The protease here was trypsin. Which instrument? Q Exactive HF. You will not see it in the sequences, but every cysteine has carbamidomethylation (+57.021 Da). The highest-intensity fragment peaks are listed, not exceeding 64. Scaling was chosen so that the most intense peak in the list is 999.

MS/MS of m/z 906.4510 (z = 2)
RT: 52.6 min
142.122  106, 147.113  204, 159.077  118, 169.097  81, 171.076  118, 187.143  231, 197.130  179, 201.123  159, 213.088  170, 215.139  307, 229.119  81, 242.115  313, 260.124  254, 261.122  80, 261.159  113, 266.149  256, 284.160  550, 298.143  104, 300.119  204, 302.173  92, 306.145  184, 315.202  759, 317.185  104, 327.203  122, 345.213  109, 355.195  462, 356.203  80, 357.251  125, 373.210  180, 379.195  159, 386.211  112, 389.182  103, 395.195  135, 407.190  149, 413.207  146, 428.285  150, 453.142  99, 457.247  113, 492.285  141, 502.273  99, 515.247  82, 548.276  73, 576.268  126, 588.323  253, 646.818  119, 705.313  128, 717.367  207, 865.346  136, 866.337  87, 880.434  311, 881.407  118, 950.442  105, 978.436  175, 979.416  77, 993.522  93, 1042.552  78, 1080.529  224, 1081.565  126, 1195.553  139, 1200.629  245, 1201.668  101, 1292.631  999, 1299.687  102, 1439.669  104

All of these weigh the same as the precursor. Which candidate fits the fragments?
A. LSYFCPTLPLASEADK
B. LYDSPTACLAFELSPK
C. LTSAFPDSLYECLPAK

Option: C; peptide: LTSAFPDSLYECLPAK.

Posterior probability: 99%
Peak assignments: y11 at 1292.631, y3 at 315.202, b3-H2O at 284.160, b4-H2O at 355.195, int TSA-H2O at 242.115, y7 at 880.434, b2 at 215.139, int TSA at 260.124, y5 at 588.323, a2 at 187.143, y9 at 1080.529, y6 at 717.367, int PDS at 300.119, y1 at 147.113, int SAF at 306.145, b4 at 373.210, b2-H2O at 197.130, int PD at 213.088, y2-NH3 at 201.123, y4 at 428.285, int PDSL at 413.207, y10 at 1195.553, int PDSLYE at 705.313, int PDSLY at 576.268, y11^2+ at 646.818, int SA at 159.077, a4 at 345.213, y12 at 1439.669, b5-H2O at 502.273, y8 at 993.522, b3 at 302.173, int PA at 169.097